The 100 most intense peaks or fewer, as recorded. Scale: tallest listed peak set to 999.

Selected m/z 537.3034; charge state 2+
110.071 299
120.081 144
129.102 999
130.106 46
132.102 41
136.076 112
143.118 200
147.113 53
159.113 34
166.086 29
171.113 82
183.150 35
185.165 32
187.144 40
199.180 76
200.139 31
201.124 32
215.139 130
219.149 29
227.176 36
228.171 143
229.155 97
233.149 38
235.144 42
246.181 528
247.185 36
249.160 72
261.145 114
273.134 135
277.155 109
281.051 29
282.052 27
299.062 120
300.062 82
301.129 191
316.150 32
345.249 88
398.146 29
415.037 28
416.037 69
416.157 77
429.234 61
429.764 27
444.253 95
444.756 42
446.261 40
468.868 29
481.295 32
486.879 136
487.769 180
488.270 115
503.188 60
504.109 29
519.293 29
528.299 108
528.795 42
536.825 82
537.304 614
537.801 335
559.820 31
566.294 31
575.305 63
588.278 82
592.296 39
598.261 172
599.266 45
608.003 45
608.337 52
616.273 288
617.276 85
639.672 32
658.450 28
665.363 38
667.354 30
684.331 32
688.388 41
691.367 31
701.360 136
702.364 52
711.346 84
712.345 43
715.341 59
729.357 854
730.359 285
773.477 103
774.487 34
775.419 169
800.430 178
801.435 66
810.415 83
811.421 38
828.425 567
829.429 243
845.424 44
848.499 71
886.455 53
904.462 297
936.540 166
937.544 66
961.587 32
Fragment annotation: y2 246.181; y3 345.249; y6 658.450; y7 773.477; y8 936.540; b2 301.129; b3 416.157; b4 503.188; b5 616.273; b6 729.357; b7 828.425; y2-H2O 228.171; y2-NH3 229.155; b3-H2O 398.146; b5-H2O 598.261; b6-H2O 711.346; b7-H2O 810.415; a2 273.134; a5 588.278; a6 701.360; a7 800.430; p-H2O^2+ 528.299; p^2+ 537.304; LL-CO internal 199.180; SL internal 201.124; LL internal 227.176; DSL internal 316.150; DSLL internal 429.234; H immonium 110.071; Y immonium 136.076; y2 M+1 247.185; p^2+ M+1 537.801; b5-H2O M+1 599.266; b5 M+1 617.276; a6 M+1 702.364; b6-H2O M+1 712.345; b6 M+1 730.359; y7 M+1 774.487; a7 M+1 801.435; b7-H2O M+1 811.421; b7 M+1 829.429; y8 M+1 937.544
Peptide candidates:
- HYDSLLVKV - near certain, 99%
Mods: none | Calculated monoisotopic mass: 1072.5917 Da | Error: +0.5 ppm | Share of listed intensity explained: 59% | Bonds covered: 7 of 8 | Source protein: Pyruvate carboxylase, mitochondrial (PC, P11498) | Measured neutral mass: 1072.592 Da
Further peaks fit a co-eluting peptide: AVESIEDALK [z=2] - y1 147.113; b2 171.113; y4 446.261; y5 575.305; y6 688.388; y7 775.419; y8 904.462

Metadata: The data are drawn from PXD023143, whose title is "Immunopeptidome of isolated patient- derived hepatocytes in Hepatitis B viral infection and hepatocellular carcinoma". The sample was prepared from Homo sapiens. These peptides were analyzed without prior protease digestion. The mass spectrometer used was Orbitrap Fusion Lumos, with HCD as the fragmentation method.